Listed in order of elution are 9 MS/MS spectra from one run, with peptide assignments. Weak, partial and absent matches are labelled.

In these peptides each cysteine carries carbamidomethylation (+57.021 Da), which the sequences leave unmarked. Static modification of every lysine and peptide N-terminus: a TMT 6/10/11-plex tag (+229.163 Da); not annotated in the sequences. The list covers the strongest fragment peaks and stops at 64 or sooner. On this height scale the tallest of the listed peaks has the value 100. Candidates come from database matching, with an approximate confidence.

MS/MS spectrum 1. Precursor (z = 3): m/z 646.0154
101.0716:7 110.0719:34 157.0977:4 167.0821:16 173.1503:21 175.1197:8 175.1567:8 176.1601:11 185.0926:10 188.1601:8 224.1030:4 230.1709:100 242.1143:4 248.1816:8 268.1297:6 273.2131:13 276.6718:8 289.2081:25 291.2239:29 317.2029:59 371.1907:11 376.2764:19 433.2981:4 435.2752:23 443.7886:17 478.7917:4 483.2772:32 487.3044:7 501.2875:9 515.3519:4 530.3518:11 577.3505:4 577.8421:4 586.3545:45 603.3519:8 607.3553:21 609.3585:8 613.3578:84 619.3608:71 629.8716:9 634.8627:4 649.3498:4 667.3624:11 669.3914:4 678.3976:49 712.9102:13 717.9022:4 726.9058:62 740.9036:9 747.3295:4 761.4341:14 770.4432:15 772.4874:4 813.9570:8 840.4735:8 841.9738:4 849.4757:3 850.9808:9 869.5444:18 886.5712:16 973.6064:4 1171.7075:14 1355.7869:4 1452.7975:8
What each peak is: 376.2764 = y1 +K, 886.5712 = y6, 443.7886 = y6++, 973.6064 = y7 +S, 487.3044 = y7++, 1171.7075 = y9 +PT, 586.3545 = y9++, 629.8716 = y10++ +S, 1355.7869 = y11 +P, 678.3976 = y11++, 317.2029 = b1 +S, 515.3519 = y2-NH3, 772.4874 = y5-NH3, 869.5444 = y6-NH3, 435.2752 = y6-NH3++, 478.7917 = y7-NH3++, 577.3505 = y9-H2O++, 577.8421 = y9-NH3++, 669.3914 = y11-H2O++, 712.9102 = y12-H3PO4++, 761.4341 = y13-H3PO4++, 483.2772 = b3-H3PO4, 667.3624 = b5-H3PO4, 747.3295 = b5-H2O, 289.2081 = a1, 613.3578 = parent-H3PO4+++, 157.0977 = int. PS-CO, 167.0821 = int. PS-H2O, 185.0926 = int. PS, 224.1030 = int. SPG-H2O, 242.1143 = int. SPG, 230.1709 = intact tag
Best match: SPS(ph)PSPTSPGSLRK
Probability correct: 0.95
Runners-up: SPSPS(ph)PTSPGSLRK, probability 0.05
Elemental formula: C75[13C]8H141N20[15N]2O28P
Precursor error: +0.6 ppm
Bonds covered: 7 of 13

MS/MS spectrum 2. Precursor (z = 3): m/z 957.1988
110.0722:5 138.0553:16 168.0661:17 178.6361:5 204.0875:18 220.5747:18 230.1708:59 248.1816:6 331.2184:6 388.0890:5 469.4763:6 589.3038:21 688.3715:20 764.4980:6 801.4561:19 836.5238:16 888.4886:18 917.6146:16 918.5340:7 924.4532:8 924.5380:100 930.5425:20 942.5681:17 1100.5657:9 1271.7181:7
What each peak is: 917.6146 = y4, 331.2184 = b1 +T, 589.3038 = b3 +EE, 688.3715 = b4 +V, 801.4561 = b5 +L, 888.4886 = b6 +S, 1100.5657 = b8 +PD, 764.4980 = y8-H3PO4++, 836.5238 = y10-H3PO4++, 942.5681 = y12-H3PO4++, 924.5380 = parent-H3PO4+++, 230.1708 = intact tag
Best match: TEEVLSPDGSPSKS(ph)PSKK
Probability correct: 0.65
Runners-up: TEEVLSPDGSPS(ph)KSPSKK, probability 0.15; TEEVLSPDGS(ph)PSKSPSKK, probability 0.10

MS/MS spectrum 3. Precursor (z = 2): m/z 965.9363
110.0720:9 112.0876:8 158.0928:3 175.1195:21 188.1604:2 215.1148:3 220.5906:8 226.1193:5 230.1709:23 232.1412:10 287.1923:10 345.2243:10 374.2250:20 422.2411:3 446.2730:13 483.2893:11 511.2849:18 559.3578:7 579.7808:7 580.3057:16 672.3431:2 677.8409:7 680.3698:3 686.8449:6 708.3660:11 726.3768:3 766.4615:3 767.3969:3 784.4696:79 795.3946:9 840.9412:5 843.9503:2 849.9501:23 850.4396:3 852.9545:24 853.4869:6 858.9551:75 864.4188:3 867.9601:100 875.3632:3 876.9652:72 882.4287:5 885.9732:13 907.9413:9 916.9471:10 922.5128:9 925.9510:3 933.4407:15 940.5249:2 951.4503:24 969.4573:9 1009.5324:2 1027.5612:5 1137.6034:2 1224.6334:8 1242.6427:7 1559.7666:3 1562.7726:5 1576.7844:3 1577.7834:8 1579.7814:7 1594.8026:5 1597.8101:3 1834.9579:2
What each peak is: 175.1195 = y1 +R, 232.1412 = y2 +G, 345.2243 = y3 +L, 446.2730 = y4 +T, 559.3578 = y5 +L, 784.4696 = y8 +PGA, 287.1923 = b1 +G, 374.2250 = b2 +S, 511.2849 = b3 +H, 158.0928 = y1-NH3, 215.1148 = y2-NH3, 766.4615 = y8-H2O, 853.4869 = y9-H3PO4, 940.5249 = y10-H3PO4, 1027.5612 = y11-H3PO4, 580.3057 = b4-H3PO4, 708.3660 = b5-H3PO4, 795.3946 = b6-H3PO4, 875.3632 = b6-H2O, 882.4287 = b7-H3PO4, 483.2893 = a3, 916.9471 = parent-H3PO4++, 226.1193 = int. PGA, 110.0720 = imm(H), 112.0876 = imm(R-NH3), 230.1709 = intact tag
Best match: GSHS(ph)QSSS(ph)PGALTLGR
Probability correct: 0.85
Runners-up: GSHSQS(ph)SS(ph)PGALTLGR, probability 0.10
Elemental formula: C70[13C]4H126N23[15N]O32P2
Precursor error: +1.6 ppm
Bonds covered: 9 of 15

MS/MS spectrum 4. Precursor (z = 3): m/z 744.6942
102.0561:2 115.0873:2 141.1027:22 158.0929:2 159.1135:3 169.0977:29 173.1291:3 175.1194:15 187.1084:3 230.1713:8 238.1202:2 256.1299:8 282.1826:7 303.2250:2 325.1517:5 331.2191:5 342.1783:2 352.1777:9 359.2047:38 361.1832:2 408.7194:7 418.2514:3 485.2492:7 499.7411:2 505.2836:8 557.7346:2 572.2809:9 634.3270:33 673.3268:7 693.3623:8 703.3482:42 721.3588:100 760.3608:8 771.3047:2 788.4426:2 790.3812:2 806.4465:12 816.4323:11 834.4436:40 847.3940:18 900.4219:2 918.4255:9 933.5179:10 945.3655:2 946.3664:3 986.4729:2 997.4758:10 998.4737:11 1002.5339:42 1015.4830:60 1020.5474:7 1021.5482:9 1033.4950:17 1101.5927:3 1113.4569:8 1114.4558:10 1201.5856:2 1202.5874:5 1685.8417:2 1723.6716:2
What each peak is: 175.1194 = y1 +R, 359.2047 = y3 +PS, 771.3047 = y7, 945.3655 = y9 +SS, 1113.4569 = y11 +PA, 331.2191 = b1 +T, 418.2514 = b2 +S, 505.2836 = b3 +S, 634.3270 = b4 +E, 721.3588 = b5 +S, 834.4436 = b6 +I, 933.5179 = b7 +V, 1020.5474 = b8 +S, 158.0929 = y1-NH3, 342.1783 = y3-NH3, 485.2492 = y5-H3PO4, 572.2809 = y6-H3PO4, 673.3268 = y7-H3PO4, 760.3608 = y8-H3PO4, 847.3940 = y9-H3PO4, 918.4255 = y10-H3PO4, 1015.4830 = y11-H3PO4, 1201.5856 = y13-H3PO4, 703.3482 = b5-H2O, 816.4323 = b6-H2O, 1002.5339 = b8-H2O, 1101.5927 = b9-H2O, 303.2250 = a1, 693.3623 = a5, 806.4465 = a6, 141.1027 = int. PA-CO, 159.1135 = int. VS-CO, 169.0977 = int. PA, 187.1084 = int. VS, 238.1202 = int. PAS-H2O, 256.1299 = int. PAS, 102.0561 = imm(E), 230.1713 = intact tag, 1114.4558 = y11 isotope
Best match: TSSESIVSVPASSTSGS(ph)PSR
Probability correct: 0.99
Elemental formula: C85[13C]4H152N24[15N]O39P
Precursor error: +3.9 ppm
Bonds covered: 13 of 19

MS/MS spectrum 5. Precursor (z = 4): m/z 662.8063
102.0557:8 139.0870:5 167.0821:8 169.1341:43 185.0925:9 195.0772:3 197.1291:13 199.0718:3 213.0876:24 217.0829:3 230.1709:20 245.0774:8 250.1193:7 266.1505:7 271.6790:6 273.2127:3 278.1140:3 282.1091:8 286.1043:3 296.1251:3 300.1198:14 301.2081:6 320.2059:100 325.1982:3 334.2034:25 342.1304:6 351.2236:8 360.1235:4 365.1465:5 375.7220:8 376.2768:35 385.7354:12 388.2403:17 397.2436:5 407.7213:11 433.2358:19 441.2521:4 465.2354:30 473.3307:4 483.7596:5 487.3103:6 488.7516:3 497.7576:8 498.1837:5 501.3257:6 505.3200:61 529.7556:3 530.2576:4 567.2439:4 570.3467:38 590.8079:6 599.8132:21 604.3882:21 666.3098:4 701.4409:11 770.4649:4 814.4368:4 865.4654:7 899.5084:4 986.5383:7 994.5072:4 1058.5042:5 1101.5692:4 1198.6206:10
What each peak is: 376.2768 = y1 +K, 505.3200 = y2 +E, 604.3882 = y3 +V, 701.4409 = y4 +P, 351.2236 = y4++, 301.2081 = b1 +A, 388.2403 = b2 +S, 501.3257 = b3 +L, 487.3103 = y2-H2O, 770.4649 = y5-H3PO4, 385.7354 = y5-H3PO4++, 899.5084 = y6-H3PO4, 986.5383 = y7-H3PO4, 1101.5692 = y8-H3PO4, 1198.6206 = y9-H3PO4, 599.8132 = y9-H3PO4++, 570.3467 = b4-H3PO4, 814.4368 = b6-H3PO4, 1058.5042 = b8-H3PO4, 273.2127 = a1, 473.3307 = a3, 282.1091 = int. PDS-H2O, 300.1198 = int. PDS, 342.1304 = int. DEP, 360.1235 = int. PM(ox)D, 102.0557 = imm(E), 230.1709 = intact tag
Best match: ASLS(ph)PM(ox)DEPVPDSES(ph)PVEK
Probability correct: 0.98
Elemental formula: C101[13C]8H178N22[15N]2O45P2S
Precursor error: +6.7 ppm
Bonds covered: 7 of 18

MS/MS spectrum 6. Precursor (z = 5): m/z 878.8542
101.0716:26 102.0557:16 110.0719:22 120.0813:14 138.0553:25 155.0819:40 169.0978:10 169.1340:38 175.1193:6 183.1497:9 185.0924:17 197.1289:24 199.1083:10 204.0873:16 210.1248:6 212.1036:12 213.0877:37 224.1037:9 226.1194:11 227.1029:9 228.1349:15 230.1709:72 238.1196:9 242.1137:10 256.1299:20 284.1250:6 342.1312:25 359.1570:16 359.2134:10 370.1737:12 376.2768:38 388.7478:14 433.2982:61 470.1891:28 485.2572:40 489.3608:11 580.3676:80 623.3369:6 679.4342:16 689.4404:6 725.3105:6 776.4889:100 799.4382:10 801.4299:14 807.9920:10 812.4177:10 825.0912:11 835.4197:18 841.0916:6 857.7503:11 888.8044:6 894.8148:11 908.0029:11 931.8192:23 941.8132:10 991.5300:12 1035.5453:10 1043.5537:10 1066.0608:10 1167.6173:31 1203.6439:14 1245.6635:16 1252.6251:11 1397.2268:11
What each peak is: 376.2768 = y1 +K, 433.2982 = y2 +G, 580.3676 = y3 +F, 679.4342 = y4 +V, 776.4889 = y5 +P, 388.7478 = y5++, 1245.6635 = y9, 623.3369 = y9++, 359.2134 = b1 +E, 841.0916 = b19+++, 485.2572 = b3-H3PO4, 991.5300 = b14-H3PO4++, 1252.6251 = b19-NH3++, 224.1037 = int. GSP-H2O, 238.1196 = int. PGT-H2O, 242.1137 = int. GSP, 256.1299 = int. PGT, 342.1312 = int. PDE, 370.1737 = int. PGSQ, 470.1891 = int. PDEQ, 101.0716 = imm(Q), 102.0557 = imm(E), 120.0813 = imm(F), 230.1709 = intact tag
Best match: EGS(ph)PLKEESLAREDSPLGSPGSQPGTPDEQPVFGK
Probability correct: 0.85
Elemental formula: C179[13C]12H305N45[15N]3O67P
Precursor error: +8.2 ppm
Bonds covered: 8 of 34

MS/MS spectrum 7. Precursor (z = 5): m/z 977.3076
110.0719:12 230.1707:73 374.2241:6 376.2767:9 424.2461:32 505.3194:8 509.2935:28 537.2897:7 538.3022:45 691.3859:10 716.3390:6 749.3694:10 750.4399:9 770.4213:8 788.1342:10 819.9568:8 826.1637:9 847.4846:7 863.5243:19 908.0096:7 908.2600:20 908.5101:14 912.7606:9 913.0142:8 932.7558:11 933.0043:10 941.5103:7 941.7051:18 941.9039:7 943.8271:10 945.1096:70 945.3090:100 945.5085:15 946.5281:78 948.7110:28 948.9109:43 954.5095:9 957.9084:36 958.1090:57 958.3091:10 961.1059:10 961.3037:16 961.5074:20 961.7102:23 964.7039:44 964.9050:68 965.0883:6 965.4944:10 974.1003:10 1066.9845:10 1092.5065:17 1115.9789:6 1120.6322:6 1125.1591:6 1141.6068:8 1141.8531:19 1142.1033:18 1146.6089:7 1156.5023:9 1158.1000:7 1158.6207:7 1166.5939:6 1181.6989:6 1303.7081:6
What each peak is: 376.2767 = y1 +K, 505.3194 = y2 +E, 691.3859 = y4 +GE, 847.4846 = y5 +R, 424.2461 = y5++, 538.3022 = y7++ +ID, 1303.7081 = y9 +ID, 770.4213 = y11++ +HV, 819.9568 = y12++ +V, 946.5281 = y15++ +PGV, 1125.1591 = y16++ +K, 750.4399 = y16+++, 1181.6989 = y17++ +L, 788.1342 = y17+++, 863.5243 = y19+++ +LI, 374.2241 = b2 +GS, 537.2897 = b3 +Y, 1156.5023 = b8, 749.3694 = b5-CH4SO, 1092.5065 = b8-CH4SO, 509.2935 = a3, 110.0719 = imm(H), 230.1707 = intact tag
Best match: GSYM(ox)EVEDNRS(ph)QVETEDLILKPGVVHVIDIDRGEEK
Probability correct: 0.55
Runners-up: GSYM(ox)EVEDNRSQVET(ph)EDLILKPGVVHVIDIDRGEEK, probability 0.30

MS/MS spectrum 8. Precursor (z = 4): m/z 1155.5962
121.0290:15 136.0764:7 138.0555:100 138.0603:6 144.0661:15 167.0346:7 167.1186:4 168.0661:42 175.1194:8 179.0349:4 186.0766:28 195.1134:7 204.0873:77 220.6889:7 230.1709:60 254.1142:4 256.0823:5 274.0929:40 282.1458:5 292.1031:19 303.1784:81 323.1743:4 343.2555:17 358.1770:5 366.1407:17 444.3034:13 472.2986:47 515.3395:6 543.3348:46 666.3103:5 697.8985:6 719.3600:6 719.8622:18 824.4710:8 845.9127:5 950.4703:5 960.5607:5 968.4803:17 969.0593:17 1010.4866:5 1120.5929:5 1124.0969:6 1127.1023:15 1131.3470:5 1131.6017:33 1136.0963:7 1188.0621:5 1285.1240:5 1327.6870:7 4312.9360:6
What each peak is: 175.1194 = y1 +R, 303.1784 = y2 +Q, 968.4803 = y9, 719.3600 = y13++, 343.2555 = b1 +L, 472.2986 = b2 +E, 543.3348 = b3 +A, 824.4710 = b6 +PPS, 969.0593 = b16++, 950.4703 = y9-H2O, 845.9127 = y16-H3PO4++, 1188.0621 = y22-H3PO4++, 444.3034 = a2, 515.3395 = a3, 282.1458 = int. PPS, 358.1770 = int. PPY, 136.0764 = imm(Y), 230.1709 = intact tag
Best match: LEAPPSPSLGSGLGSKPLPPYPTEPSS(ph)PERSPPSPATDQR
Probability correct: 0.55
Runners-up: LEAPPSPSLGSGLGSKPLPPYPTEPS(ph)SPERSPPSPATDQR, probability 0.20; LEAPPSPSLGSGLGSKPLPPYPTEPSSPERS(ph)PPSPATDQR, probability 0.10

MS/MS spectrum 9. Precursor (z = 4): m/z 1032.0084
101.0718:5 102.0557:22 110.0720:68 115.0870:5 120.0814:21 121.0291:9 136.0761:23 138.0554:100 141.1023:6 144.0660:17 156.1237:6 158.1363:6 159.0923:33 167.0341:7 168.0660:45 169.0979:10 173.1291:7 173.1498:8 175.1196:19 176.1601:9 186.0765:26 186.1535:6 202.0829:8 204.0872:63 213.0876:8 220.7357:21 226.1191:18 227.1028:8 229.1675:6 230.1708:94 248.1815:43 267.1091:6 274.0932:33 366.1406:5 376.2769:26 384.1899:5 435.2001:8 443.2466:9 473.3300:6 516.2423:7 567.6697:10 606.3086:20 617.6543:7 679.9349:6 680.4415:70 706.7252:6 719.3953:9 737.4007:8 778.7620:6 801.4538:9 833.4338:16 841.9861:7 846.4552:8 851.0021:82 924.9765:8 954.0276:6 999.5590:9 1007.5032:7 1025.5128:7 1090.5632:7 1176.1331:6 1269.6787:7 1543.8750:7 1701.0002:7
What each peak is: 376.2769 = y1 +K, 680.4415 = y7++, 1701.0002 = y10 +PED, 851.0021 = y10++, 567.6697 = y10+++, 1007.5032 = y21+++, 1176.1331 = y16-H3PO4++, 443.2466 = b3-H3PO4, 606.3086 = b4-H3PO4, 719.3953 = b5-H3PO4, 833.4338 = b6-H3PO4, 102.0557 = imm(E), 110.0720 = imm(H), 136.0761 = imm(Y), 159.0923 = imm(W), 230.1708 = intact tag
Best match: SGS(ph)YLNSSINSAWSEHS(ph)LDPEDIRDELKK
Probability correct: 0.35
Runners-up: SGS(ph)YLNSSINSAWS(ph)EHSLDPEDIRDELKK, probability 0.15; S(ph)GSYLNSSINSAWSEHS(ph)LDPEDIRDELKK, probability 0.10; S(ph)GSYLNSSINSAWS(ph)EHSLDPEDIRDELKK, probability 0.05

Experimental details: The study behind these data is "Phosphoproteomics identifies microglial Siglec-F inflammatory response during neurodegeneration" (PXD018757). Material from Mus musculus was analysed. Sample details: method: TMT labelled, phosphopeptide enrichment, LC-MS/MS. Digestion protease: trypsin. The technique used to fragment the peptides was HCD.